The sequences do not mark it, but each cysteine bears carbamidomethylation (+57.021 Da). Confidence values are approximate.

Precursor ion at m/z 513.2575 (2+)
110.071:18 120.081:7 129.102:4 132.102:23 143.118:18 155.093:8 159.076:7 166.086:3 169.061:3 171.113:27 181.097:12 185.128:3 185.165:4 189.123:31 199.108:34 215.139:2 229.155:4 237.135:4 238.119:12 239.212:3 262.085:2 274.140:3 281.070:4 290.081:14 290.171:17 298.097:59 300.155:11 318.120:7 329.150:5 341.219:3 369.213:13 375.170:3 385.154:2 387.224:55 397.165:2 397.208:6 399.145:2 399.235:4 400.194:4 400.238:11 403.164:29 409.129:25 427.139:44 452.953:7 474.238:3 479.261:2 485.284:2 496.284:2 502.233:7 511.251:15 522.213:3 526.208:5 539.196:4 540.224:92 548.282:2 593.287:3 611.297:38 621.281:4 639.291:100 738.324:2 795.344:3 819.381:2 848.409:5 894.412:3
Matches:
#1 HCELVPTGL [very strong, 99%]
Monoisotopic mass: 1024.5012 Da | Precursor error: -0.7 ppm | Share of listed intensity explained: 78% | Cleavages seen: 7 of 8 | Protein: 26S rRNA (cytosine-C(5))-methyltransferase nsun-1 (nsun-1, Q9TYV5) | Protein positions: 458-466 | Species: Caenorhabditis elegans | Precursor neutral mass: 1024.500 Da | Residues the ladder does not order: H1-C2
Interpreted peaks: b5 639.291, b4 540.224, b2 298.097, y4 387.224, b3 427.139, a5 611.297, int PT 199.108, y2 189.123, int CEL 403.164, y2-H2O 171.113, b3-H2O 409.129, y1 132.102, immonium H 110.071, y3 290.171, int CE 290.081, y4-H2O 369.213, int PT-H2O 181.097, int CELV 502.233, int TG 159.076, b5-H2O 621.281, b4-H2O 522.213, b8 894.412, int CEL-H2O 385.154, a3 399.145, b7-H2O 819.381, int CE-CO 262.085

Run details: Biological source: Caenorhabditis elegans. Conditions of this sample: strain: syp-4::ha(ie29); gfp::cosa-1(meIs8); genotype: HA-tagged SYP-4, GFP-tagged COSA-1; material: meiotic nuclei from germline; time: young adult (48 hours after L1); medium: peptone-enriched nematode growth medium with E. coli OP50; treatment: bait: anti-HA antibody (SYP-4::HA); extract: anti-HA immunoprecipitation, in-gel digestion. enzyme=chymotrypsin.